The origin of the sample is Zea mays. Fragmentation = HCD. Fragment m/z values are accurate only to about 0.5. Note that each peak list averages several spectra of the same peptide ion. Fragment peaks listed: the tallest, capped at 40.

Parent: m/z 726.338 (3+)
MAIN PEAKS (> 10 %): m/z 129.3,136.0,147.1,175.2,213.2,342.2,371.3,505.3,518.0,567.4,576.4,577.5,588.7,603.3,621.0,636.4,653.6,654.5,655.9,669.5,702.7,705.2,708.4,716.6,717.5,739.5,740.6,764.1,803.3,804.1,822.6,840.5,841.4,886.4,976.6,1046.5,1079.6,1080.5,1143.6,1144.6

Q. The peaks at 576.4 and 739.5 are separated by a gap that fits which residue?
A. They sit 163.1 apart, and that matches tyrosine (Y) (residue mass 163.1).

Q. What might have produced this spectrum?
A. KLEPEGEGPPPC[+57.0215]M[+15.9949]YATASAR [high, 99%]

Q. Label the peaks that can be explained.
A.
  840.5 b8
  576.4 y6
  621.0 y11^2
  739.5 y7
  654.5 b6
  1143.6 y10
  175.2 y1
  669.5 y12^2
  636.4 b6-18
  518.0 b10^2
  841.4 b8+i
  371.3 b3
  505.3 y5
  577.5 y6+i
  1144.6 y10+i
  1046.5 y9
  886.4 y8

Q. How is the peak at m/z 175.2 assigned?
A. m/z 175.2 corresponds to y1, i.e. the last residue (R), charge 1+.

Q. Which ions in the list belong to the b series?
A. b3, b6, b8 and b10.